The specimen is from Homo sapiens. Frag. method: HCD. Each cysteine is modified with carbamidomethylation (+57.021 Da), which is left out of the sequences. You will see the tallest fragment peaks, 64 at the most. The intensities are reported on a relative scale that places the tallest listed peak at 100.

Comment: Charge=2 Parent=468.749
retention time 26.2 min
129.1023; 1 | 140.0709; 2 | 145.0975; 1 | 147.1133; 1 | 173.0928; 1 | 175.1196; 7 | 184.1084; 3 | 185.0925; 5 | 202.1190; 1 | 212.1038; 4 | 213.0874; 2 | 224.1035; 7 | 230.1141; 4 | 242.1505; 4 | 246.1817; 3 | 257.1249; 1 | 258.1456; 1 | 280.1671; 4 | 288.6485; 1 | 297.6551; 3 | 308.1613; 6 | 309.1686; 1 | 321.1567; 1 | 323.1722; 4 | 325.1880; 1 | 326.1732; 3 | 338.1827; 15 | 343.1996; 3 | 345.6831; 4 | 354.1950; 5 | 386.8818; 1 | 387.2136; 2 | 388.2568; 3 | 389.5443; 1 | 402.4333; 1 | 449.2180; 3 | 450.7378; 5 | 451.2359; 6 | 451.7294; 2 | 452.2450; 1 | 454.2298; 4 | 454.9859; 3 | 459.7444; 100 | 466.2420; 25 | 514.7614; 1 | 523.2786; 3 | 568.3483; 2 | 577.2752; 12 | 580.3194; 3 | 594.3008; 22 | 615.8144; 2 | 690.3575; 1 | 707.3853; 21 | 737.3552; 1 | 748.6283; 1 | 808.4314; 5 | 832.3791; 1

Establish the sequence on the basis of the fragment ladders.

Neutral precursor mass: 935.483 Da, from m/z 468.749 at charge 2+.

y series read C-terminus first; origin at water plus a proton (19.018):
y1 175.1196: +156.1018 = R
y2 338.1827: +163.0631 = Y
y3 466.2420: +128.0593 = Q
y4 594.3008: +128.0588 = Q
y5 707.3853: +113.0845 = L/I
y6 808.4314: +101.0461 = T
MH+ minus the last y ion: 128.06 = Q

b fragments, read from the N-terminus, starting with one proton (1.007):
b2 230.1141: +229.1068 = a gap that fits Q + T (order open)
b3 343.1996: +113.0855 = L/I

For the matched peptide, QTLQQYR, the calculated mass is 935.482 Da. Note that the steps do not separate L from I.

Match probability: 99%
Peak assignments: 459.7444 = prec-H2O++; 466.2420 = y3+; 594.3008 = y4+; 707.3853 = y5+; 338.1827 = y2+; 577.2752 = y4-NH3+; 175.1196 = y1+; 808.4314 = y6+; 354.1950 = y5++; 242.1505 = internal LQ; 230.1141 = b2+; 345.6831 = y5-NH3++; 212.1038 = b2-H2O+; 454.2298 = b4-NH3+; 326.1732 = b3-NH3+; 343.1996 = b3+; 297.6551 = y4++; 449.2180 = y3-NH3+; 213.0874 = b2-NH3+; 321.1567 = y2-NH3+; 325.1880 = b3-H2O+; 690.3575 = y5-NH3+; 257.1249 = internal QQ; 202.1190 = a2+